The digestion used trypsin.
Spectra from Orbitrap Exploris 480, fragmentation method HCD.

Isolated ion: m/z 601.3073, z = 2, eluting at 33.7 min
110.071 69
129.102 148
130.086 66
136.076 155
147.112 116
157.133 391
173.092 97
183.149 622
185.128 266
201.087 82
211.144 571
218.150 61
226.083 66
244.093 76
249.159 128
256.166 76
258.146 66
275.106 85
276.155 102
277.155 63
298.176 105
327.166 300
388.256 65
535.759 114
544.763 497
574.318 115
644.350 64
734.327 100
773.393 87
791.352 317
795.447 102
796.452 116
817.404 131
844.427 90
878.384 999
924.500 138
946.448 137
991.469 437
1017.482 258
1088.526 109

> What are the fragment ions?
y(1) +K 147.112, y(2) +E 276.155, y(8) 734.327, y(9) +G 791.352, y(10) +S 878.384, y(11) +L 991.469, y(12) +P 1088.526, y(12)(2+) 544.763, b(2) +LP 211.144, y(1)-18 129.102, y(1)-17 130.086, y(2)-18 258.146, y(12)-18(2+) 535.759, a(2) 183.149, internal AE-28 173.092, internal AE 201.087, internal PLS 298.176

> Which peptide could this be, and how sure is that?
LPLSGGGSGAEEK (confidence 99%)